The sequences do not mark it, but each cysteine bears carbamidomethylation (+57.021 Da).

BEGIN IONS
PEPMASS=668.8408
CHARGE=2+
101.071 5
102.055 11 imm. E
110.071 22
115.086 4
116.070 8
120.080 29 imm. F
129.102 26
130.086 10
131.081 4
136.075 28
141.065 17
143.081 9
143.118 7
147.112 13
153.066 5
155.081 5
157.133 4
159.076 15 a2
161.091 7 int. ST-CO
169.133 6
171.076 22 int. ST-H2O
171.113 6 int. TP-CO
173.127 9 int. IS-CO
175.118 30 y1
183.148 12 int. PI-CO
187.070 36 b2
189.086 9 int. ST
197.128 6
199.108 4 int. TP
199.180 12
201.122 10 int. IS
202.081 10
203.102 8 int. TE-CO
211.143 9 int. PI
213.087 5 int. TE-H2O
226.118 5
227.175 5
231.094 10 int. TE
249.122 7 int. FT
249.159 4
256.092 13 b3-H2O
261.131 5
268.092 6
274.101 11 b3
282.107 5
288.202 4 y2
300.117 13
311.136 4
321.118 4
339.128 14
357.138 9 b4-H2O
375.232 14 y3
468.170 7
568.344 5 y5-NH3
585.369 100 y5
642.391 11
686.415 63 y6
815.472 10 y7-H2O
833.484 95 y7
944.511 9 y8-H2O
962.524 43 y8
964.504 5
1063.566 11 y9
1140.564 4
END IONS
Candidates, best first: {"ADSTEFTPISLR": 0.99}
PTMs: none
Chemical formula: C58H93N15O21
Cleavages seen: 9 of 11
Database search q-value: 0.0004

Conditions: Proteins were subjected to digestion with trypsin. Mass spectrometer used: Q Exactive. Fragment peaks have been charge-reduced to 1+ wherever their charge could be determined.